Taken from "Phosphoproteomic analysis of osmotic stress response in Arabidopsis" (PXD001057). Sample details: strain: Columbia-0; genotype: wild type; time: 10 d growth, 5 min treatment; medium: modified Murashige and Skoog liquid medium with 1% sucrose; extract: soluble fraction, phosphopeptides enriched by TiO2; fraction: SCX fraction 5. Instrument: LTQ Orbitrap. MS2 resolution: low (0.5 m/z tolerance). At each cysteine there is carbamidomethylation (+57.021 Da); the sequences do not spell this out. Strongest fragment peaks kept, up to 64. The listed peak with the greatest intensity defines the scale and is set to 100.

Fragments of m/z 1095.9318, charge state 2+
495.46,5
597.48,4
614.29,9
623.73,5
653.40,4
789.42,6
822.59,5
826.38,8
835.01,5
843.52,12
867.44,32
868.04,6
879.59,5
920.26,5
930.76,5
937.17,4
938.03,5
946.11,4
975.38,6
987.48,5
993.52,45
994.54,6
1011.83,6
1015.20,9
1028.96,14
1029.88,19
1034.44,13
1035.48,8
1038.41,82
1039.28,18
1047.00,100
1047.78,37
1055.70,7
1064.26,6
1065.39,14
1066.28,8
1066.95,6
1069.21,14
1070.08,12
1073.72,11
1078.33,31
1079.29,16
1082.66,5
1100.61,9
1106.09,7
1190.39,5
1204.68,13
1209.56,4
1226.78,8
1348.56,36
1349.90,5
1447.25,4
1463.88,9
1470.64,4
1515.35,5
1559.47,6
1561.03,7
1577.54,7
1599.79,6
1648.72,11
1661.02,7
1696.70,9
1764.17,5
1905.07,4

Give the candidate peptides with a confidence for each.
DGQQNANDGSIGS[+79.9663]PM[+15.9949]QSSSSK
Confidence: high

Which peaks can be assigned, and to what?
1047.00 -> prec-H3PO4^2, 1038.41 -> y20^2, 993.52 -> y10-H3PO4, 1348.56 -> y13, 867.44 -> y8, 1034.44 -> y9, 1204.68 -> y11, 843.52 -> b8, 1648.72 -> y16, 1696.70 -> b16, 1100.61 -> b11, 614.29 -> b6, 826.38 -> b8-NH3, 1035.48 -> y9+i, 1577.54 -> y15, 994.54 -> y10-H3PO4+i, 789.42 -> y15^2, 495.46 -> y5, 987.48 -> b10, 1082.66 -> b11-H2O, 946.11 -> y18^2, 1470.64 -> b15-H3PO4

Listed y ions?
y5, y8, y9, y11, y13, y15, y16, y18 and y20.

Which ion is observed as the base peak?
The peak at m/z 1047.00 is the ion prec-H3PO4^2, which here means the whole peptide after loss of phosphoric acid.